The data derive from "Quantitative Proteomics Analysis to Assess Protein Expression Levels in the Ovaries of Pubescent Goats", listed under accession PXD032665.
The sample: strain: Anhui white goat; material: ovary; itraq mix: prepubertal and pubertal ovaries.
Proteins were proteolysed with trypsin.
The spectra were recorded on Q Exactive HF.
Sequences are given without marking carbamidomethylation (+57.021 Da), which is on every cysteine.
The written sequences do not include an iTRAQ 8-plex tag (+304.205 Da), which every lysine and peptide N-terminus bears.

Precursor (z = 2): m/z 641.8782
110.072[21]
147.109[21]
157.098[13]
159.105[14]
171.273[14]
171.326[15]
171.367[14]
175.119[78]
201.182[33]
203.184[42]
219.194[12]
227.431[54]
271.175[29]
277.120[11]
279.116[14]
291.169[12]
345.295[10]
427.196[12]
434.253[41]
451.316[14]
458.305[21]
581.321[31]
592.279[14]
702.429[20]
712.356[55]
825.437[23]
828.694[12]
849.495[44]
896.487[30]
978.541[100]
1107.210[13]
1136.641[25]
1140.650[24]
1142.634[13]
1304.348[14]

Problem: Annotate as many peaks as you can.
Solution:
| m/z | ion |
|---|---|
| 175.119 | y1 +R |
| 458.305 | y4 +AVI |
| 702.429 | y6 +ML |
| 849.495 | y7 +F |
| 434.253 | b1 +E |
| 581.321 | b2 +F |
| 712.356 | b3 +M |
| 825.437 | b4 +L |
| 896.487 | b5 +A |
| 271.175 | y2-NH3 |
| 279.116 | internal FM |

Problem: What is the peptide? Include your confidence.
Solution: EFMLAVIR, probability 99%